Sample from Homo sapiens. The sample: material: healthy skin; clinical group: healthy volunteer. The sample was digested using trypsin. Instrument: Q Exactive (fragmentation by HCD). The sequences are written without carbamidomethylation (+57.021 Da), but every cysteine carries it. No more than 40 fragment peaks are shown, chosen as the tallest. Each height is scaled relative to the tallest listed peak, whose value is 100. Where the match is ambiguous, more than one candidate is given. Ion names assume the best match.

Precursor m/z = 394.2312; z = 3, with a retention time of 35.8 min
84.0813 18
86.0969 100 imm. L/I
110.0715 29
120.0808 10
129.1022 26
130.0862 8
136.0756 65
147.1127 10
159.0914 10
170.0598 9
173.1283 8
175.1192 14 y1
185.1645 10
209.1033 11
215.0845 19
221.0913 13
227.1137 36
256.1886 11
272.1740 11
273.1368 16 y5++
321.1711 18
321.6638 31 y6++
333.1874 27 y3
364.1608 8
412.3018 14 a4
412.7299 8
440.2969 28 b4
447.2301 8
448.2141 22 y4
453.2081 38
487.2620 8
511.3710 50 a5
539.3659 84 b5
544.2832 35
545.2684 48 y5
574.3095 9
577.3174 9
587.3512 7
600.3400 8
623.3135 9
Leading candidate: IRGLVPPN[+0.9840]ASR
Probability: 0.98
Explained intensity: 48%
Cleavages seen: 6 of 10
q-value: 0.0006
Organism: Homo sapiens
Measured neutral mass: 1179.672 Da
Stretches of unproven order: I1-L4, A9-S10